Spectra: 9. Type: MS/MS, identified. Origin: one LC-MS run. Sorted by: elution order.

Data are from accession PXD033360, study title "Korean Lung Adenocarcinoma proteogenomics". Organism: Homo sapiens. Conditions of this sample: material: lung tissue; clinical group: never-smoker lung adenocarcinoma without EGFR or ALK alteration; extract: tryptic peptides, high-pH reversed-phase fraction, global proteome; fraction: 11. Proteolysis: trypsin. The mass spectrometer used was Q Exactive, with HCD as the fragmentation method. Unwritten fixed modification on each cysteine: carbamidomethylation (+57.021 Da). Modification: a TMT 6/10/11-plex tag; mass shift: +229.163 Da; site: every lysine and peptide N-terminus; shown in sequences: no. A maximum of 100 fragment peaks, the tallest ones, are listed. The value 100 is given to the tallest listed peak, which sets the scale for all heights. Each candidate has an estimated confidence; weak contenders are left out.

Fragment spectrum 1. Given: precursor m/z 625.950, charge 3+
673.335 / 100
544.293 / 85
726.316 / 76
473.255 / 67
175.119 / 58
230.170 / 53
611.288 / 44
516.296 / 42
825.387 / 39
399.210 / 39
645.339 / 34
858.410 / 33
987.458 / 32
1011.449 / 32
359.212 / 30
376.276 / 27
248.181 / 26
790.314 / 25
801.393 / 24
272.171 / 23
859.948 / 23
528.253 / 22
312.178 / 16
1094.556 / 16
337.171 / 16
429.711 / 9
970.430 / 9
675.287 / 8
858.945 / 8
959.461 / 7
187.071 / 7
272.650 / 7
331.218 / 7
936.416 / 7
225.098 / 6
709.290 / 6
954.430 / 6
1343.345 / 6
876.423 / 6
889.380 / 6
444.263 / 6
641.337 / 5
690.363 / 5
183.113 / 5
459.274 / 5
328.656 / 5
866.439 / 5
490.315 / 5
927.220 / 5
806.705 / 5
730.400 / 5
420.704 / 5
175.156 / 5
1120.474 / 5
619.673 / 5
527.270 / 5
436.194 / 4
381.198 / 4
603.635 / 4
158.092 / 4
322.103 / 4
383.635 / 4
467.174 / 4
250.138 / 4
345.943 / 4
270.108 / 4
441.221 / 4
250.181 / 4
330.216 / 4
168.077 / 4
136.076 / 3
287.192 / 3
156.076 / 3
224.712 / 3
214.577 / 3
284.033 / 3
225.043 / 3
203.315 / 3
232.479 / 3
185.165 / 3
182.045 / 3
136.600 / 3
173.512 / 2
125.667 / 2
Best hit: ENAEQGEVDM[+15.9949]ESHR
How sure: 0.99
Modified residues: oxidation on M10; Chemical formula: C71[13C]4H119N22[15N]O31S; Share of listed intensity explained: 73%
Interpreted peaks: y_1-NH3 at 158.092; y_1 at 175.119; internal GE at 187.071; internal SH at 225.098; whole tag at 230.170; y_2 at 312.178; a_1 at 331.218; b_1 at 359.212; y_3-H2O at 381.198; y_3 at 399.210; y_7-H2O^2+ at 436.194; b_2 at 473.255; a_3 at 516.296; b_3-NH3 at 527.270; y_4 at 528.253; b_3 at 544.293; y_5-CH4SO at 611.288; a_4 at 645.339; b_4 at 673.335; y_5 at 675.287; y_6-CH4SO at 726.316; y_6 at 790.314; b_5 at 801.393; y_7-CH4SO at 825.387; b_6 at 858.410; y_7 at 889.380; y_8-CH4SO at 954.430; a_7 at 959.461; b_7-NH3 at 970.430; b_7 at 987.458; y_9-CH4SO at 1011.449

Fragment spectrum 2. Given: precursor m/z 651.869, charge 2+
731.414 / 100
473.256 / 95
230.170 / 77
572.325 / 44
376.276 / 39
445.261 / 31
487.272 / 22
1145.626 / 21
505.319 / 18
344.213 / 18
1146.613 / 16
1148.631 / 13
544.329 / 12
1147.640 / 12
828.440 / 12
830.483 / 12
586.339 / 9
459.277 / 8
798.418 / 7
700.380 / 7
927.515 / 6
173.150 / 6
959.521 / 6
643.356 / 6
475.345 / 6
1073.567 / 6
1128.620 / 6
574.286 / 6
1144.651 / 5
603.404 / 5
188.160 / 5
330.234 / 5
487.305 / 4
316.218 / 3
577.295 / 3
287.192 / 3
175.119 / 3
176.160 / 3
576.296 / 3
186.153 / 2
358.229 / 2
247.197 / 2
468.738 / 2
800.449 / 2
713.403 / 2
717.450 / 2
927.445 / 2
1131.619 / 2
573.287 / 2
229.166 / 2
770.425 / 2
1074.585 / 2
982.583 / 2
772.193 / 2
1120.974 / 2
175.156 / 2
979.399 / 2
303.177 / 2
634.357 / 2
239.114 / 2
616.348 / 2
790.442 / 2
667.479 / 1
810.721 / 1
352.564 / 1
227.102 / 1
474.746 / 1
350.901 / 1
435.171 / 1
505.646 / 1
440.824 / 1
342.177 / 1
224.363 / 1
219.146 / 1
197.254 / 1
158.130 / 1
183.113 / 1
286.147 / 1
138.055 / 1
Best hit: NEVPEEK
How sure: 0.99
Modified residues: only the fixed ones; Chemical formula: C51[13C]8H97N11[15N]2O19; Share of listed intensity explained: 66%
Interpreted peaks: internal PE at 227.102; whole tag at 230.170; a_1 at 316.218; b_1 at 344.213; y_1 at 376.276; a_2 at 445.261; b_2 at 473.256; y_2-H2O at 487.305; y_2 at 505.319; a_3 at 544.329; b_3 at 572.325; y_3-H2O at 616.348; y_3 at 634.357; p-NH3^2+ at 643.356; y_4-H2O at 713.403; y_4 at 731.414; a_5 at 770.425; b_5 at 798.418; y_5 at 830.483; y_6 at 959.521
Looks chimeric with: GAEVNQVK (2+), giving b_2 at 358.229; y_2 at 475.345; b_3 at 487.272; b_4 at 586.339; y_3 at 603.404; b_5 at 700.380; y_4 at 717.450; b_6 at 828.440; b_7 at 927.515

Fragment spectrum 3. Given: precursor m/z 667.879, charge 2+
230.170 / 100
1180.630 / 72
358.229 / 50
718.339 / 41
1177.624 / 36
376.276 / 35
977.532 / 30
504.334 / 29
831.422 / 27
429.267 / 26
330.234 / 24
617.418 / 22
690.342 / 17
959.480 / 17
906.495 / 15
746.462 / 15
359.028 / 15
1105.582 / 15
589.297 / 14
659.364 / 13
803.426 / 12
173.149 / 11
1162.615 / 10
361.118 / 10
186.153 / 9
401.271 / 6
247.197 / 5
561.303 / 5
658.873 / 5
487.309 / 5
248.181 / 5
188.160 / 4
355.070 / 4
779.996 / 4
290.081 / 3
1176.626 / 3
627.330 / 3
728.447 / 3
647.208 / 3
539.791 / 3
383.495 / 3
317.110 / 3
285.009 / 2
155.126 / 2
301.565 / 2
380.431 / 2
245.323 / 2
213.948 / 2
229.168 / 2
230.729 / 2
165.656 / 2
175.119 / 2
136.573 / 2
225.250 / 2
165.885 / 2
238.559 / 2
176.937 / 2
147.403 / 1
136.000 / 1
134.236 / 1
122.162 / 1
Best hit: QACEIQK
How sure: 0.99
Modified residues: only the fixed ones; Chemical formula: C51[13C]8H101N13[15N]2O17S; Share of listed intensity explained: 68%
Interpreted peaks: whole tag at 230.170; internal CE at 290.081; a_1 at 330.234; b_1 at 358.229; internal ACE at 361.118; y_1 at 376.276; a_2 at 401.271; b_2 at 429.267; y_2-NH3 at 487.309; y_2 at 504.334; a_3 at 561.303; b_3 at 589.297; y_3 at 617.418; p-H2O^2+ at 658.873; p-NH3^2+ at 659.364; a_4 at 690.342; b_4 at 718.339; y_4-H2O at 728.447; y_4 at 746.462; a_5 at 803.426; b_5 at 831.422; y_5 at 906.495; b_6 at 959.480; y_6 at 977.532

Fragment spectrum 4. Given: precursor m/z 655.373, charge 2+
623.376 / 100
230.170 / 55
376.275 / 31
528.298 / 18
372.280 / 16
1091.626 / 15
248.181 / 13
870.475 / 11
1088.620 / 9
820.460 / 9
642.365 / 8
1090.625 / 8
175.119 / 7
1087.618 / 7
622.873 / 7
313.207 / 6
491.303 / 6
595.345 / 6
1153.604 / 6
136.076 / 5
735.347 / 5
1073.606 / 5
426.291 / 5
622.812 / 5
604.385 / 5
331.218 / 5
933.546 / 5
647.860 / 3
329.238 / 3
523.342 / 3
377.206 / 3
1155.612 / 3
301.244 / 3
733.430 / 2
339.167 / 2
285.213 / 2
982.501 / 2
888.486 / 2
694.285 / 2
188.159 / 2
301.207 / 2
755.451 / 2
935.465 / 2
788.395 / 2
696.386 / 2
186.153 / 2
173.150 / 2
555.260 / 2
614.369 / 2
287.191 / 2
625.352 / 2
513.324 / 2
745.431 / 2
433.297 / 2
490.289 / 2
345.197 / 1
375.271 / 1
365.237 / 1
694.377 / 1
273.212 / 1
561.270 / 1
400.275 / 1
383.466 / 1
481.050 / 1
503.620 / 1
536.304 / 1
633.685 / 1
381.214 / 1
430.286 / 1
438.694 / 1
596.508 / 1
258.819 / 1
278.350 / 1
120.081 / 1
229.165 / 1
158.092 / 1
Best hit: M[+15.9949]ISEIDK
How sure: 0.90
Modified residues: oxidation on M1; Chemical formula: C51[13C]8H102N10[15N]2O18S; Share of listed intensity explained: 53%
Interpreted peaks: whole tag at 230.170; y_1 at 376.275; b_1 at 377.206; b_2-CH4SO at 426.291; b_2 at 490.289; y_2 at 491.303; b_3-CH4SO at 513.324; y_3 at 604.385; p-CH4SO^2+ at 623.376; b_4-CH4SO at 642.365; y_4 at 733.430; b_5-CH4SO at 755.451; y_5 at 820.460; b_6-CH4SO at 870.475; y_6 at 933.546

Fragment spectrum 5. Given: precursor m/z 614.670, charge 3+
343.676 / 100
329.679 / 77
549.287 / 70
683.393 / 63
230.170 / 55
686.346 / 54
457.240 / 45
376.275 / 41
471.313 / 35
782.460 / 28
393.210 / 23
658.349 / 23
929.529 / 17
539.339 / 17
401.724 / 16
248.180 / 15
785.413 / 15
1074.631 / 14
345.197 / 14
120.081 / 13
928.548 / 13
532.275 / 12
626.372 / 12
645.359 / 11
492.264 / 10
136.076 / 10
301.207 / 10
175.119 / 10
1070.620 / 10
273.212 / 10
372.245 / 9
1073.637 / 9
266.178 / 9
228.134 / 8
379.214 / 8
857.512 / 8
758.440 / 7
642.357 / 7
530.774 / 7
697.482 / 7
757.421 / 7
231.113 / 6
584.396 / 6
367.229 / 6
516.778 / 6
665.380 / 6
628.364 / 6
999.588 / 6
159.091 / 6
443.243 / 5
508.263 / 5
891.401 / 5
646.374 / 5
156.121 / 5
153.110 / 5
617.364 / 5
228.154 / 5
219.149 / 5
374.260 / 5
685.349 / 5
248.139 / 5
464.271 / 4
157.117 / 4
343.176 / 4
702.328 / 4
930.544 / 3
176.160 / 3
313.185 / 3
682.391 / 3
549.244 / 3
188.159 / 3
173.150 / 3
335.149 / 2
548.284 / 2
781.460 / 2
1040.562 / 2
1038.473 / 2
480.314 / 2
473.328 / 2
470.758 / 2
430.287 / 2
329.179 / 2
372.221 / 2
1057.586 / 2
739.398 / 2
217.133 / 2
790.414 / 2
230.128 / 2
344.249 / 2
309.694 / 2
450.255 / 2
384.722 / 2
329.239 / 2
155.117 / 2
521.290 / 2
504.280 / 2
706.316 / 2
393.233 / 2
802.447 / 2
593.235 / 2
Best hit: DFGHVQFVGSYK
How sure: 0.99
Modified residues: only the fixed ones; Chemical formula: C81[13C]8H130N18[15N]2O22; Share of listed intensity explained: 57%
Interpreted peaks: immonium F at 120.081; immonium Y at 136.076; internal VQ at 228.134; whole tag at 230.170; b_4^2+ at 343.676; b_1 at 345.197; y_1 at 376.275; b_5^2+ at 393.210; b_6^2+ at 457.240; a_2 at 464.271; b_2 at 492.264; a_3 at 521.290; b_7^2+ at 530.774; y_2 at 539.339; b_3 at 549.287; y_3 at 626.372; a_4 at 658.349; y_4-H2O at 665.380; y_4 at 683.393; b_4 at 686.346; a_5 at 757.421; y_5 at 782.460; b_5 at 785.413; y_6 at 929.529; y_7-NH3 at 1040.562; y_7 at 1057.586

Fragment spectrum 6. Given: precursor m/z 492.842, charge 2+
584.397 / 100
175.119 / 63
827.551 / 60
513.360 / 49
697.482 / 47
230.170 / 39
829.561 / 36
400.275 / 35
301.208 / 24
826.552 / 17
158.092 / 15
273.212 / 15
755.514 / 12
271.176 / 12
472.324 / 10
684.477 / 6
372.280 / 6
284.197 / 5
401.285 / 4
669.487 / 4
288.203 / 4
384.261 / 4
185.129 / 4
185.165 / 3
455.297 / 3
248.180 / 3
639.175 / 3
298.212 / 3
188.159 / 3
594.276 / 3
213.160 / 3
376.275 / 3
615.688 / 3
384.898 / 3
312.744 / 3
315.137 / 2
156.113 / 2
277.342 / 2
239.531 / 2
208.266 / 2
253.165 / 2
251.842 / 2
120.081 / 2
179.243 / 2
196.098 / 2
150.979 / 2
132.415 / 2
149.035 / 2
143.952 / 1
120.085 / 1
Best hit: AVLALLR
How sure: 0.98
Modified residues: only the fixed ones; Chemical formula: C43[13C]4H86N11[15N]O10; Share of listed intensity explained: 72%
Interpreted peaks: y_1-NH3 at 158.092; y_1 at 175.119; internal LA at 185.129; internal VL-CO at 185.165; internal VL at 213.160; whole tag at 230.170; y_2-NH3 at 271.176; a_1 at 273.212; internal VLA at 284.197; y_2 at 288.203; internal LAL at 298.212; b_1 at 301.208; a_2 at 372.280; y_3-NH3 at 384.261; b_2 at 400.275; y_3 at 401.285; y_4-NH3 at 455.297; y_4 at 472.324; b_3 at 513.360; b_4 at 584.397; a_5 at 669.487; y_6 at 684.477; b_5 at 697.482

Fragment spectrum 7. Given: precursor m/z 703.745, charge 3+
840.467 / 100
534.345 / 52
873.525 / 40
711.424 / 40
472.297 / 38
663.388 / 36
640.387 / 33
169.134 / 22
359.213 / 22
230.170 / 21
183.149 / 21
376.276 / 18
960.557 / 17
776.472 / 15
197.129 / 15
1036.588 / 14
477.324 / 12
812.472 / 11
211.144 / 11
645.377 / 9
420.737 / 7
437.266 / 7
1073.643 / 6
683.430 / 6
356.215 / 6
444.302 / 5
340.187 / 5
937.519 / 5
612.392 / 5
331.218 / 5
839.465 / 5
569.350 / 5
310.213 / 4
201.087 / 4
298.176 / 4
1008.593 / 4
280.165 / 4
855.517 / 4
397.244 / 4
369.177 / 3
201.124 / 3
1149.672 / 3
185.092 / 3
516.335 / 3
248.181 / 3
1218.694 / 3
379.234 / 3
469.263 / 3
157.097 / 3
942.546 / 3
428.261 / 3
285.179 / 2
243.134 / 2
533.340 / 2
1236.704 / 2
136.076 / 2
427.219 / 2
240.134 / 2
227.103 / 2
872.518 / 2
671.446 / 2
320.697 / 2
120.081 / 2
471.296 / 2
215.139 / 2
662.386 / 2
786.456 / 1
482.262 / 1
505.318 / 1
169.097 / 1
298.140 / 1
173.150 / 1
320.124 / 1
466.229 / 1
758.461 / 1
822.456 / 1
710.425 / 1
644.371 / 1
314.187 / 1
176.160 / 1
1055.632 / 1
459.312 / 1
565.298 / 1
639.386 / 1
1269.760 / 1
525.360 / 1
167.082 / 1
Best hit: ELPAAEPVLSPLEGTK
How sure: 0.99
Modified residues: only the fixed ones; Chemical formula: C90[13C]8H163N19[15N]2O29; Share of listed intensity explained: 92%
Interpreted peaks: internal SP-CO at 157.097; internal SP-H2O at 167.082; internal PA at 169.097; internal PV-CO at 169.134; internal LP-CO at 183.149; internal SP at 185.092; internal PV at 197.129; internal AE at 201.087; internal LS at 201.124; internal LP at 211.144; internal LE-CO at 215.139; internal EP at 227.103; whole tag at 230.170; internal PAA at 240.134; internal LE at 243.134; internal LSP-H2O at 280.165; internal AEP at 298.140; internal LSP at 298.176; internal PVL at 310.213; a_1 at 331.218; internal PLE at 340.187; b_1 at 359.213; internal PAAE at 369.177; y_1 at 376.276; internal PVLS at 397.244; internal SPLE at 427.219; y_6-H2O^2+ at 428.261; y_6^2+ at 437.266; a_2 at 444.302; y_2-H2O at 459.312; internal PAAEP at 466.229; b_2 at 472.297; y_2 at 477.324; y_3-H2O at 516.335; y_3 at 534.345; internal PAAEPV at 565.298; b_3 at 569.350; a_4 at 612.392; b_4 at 640.387; y_4-H2O at 645.377; y_4 at 663.388; a_5 at 683.430; b_5 at 711.424; y_5-H2O at 758.461; y_5 at 776.472; a_6 at 812.472; b_6-H2O at 822.456; b_6 at 840.467; y_6-H2O at 855.517; y_6 at 873.525; b_7 at 937.519; y_7-H2O at 942.546; y_7 at 960.557; a_8 at 1008.593; b_8 at 1036.588; y_8-H2O at 1055.632; y_8 at 1073.643; b_9 at 1149.672; b_10-H2O at 1218.694; b_10 at 1236.704; y_10 at 1269.760

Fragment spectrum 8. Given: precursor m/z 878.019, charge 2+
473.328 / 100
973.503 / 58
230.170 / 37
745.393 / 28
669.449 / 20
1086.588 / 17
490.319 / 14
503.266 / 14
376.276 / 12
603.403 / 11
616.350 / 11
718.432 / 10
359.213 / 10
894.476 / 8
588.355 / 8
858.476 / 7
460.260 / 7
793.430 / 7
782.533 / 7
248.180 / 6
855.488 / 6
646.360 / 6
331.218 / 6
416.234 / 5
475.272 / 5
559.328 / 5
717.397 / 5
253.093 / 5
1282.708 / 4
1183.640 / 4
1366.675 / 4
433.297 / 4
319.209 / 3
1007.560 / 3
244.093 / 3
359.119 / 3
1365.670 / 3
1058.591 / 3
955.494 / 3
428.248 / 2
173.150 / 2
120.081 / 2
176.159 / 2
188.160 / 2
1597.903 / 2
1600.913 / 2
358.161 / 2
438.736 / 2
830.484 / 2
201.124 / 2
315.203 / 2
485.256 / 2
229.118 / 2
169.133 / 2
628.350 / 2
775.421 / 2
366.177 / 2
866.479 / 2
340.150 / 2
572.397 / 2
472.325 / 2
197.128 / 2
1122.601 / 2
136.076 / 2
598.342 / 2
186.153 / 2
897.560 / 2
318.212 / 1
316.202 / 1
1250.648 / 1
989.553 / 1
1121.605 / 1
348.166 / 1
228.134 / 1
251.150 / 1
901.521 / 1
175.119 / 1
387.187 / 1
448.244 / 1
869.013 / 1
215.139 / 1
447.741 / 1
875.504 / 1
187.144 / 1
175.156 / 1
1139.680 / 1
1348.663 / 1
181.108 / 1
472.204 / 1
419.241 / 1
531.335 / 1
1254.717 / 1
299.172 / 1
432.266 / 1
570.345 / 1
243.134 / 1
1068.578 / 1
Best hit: EGSIEIDIPVPK
How sure: 0.99
Modified residues: only the fixed ones; Chemical formula: C74[13C]8H137N15[15N]2O24; Share of listed intensity explained: 69%
Interpreted peaks: internal PV-CO at 169.133; internal PV at 197.128; internal SI at 201.124; internal IE-CO at 215.139; internal ID at 229.118; whole tag at 230.170; internal IE at 243.134; a_1 at 331.218; internal EID-H2O at 340.150; internal EID at 358.161; b_1 at 359.213; y_1 at 376.276; internal GSIE at 387.187; b_2 at 416.234; y_2 at 473.328; a_3 at 475.272; b_3-H2O at 485.256; b_3 at 503.266; y_8^2+ at 570.345; y_3 at 572.397; a_4 at 588.355; b_4-H2O at 598.342; b_4 at 616.350; y_4 at 669.449; a_5 at 717.397; b_5 at 745.393; y_5 at 782.533; a_6 at 830.484; b_6 at 858.476; p-H2O^2+ at 869.013; y_6 at 897.560; b_7-H2O at 955.494; b_7 at 973.503; a_8 at 1058.591; b_8-H2O at 1068.578; b_8 at 1086.588; y_8 at 1139.680; b_9 at 1183.640; a_10 at 1254.717; b_10 at 1282.708

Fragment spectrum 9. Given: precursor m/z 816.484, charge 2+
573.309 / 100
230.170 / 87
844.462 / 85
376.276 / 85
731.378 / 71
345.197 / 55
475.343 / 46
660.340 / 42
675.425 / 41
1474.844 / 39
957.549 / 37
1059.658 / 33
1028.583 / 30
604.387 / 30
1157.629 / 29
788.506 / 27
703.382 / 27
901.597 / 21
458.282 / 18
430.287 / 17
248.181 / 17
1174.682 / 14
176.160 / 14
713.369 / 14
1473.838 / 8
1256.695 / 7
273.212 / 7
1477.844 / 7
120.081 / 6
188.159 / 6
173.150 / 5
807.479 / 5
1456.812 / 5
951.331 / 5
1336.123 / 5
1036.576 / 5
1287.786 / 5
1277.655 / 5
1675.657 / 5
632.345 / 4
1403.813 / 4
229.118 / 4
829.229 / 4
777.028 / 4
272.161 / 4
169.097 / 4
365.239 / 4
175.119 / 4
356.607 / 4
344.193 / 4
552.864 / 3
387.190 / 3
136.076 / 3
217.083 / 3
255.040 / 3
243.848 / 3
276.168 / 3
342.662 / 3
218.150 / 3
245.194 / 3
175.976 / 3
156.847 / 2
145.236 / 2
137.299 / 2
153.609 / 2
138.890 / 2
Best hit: DLDSALLAEVK
How sure: 0.99
Modified residues: only the fixed ones; Chemical formula: C67[13C]8H128N14[15N]2O23; Share of listed intensity explained: 81%
Interpreted peaks: internal LD at 229.118; whole tag at 230.170; internal SAL at 272.161; b_1 at 345.197; y_1 at 376.276; internal LDSA at 387.190; a_2 at 430.287; b_2 at 458.282; y_2 at 475.343; b_3 at 573.309; y_3 at 604.387; a_4 at 632.345; b_4 at 660.340; y_4 at 675.425; a_5 at 703.382; b_5-H2O at 713.369; b_5 at 731.378; y_5 at 788.506; p-H2O^2+ at 807.479; b_6 at 844.462; y_6 at 901.597; b_7 at 957.549; b_8 at 1028.583; y_8 at 1059.658; b_9 at 1157.629; y_9 at 1174.682; b_10 at 1256.695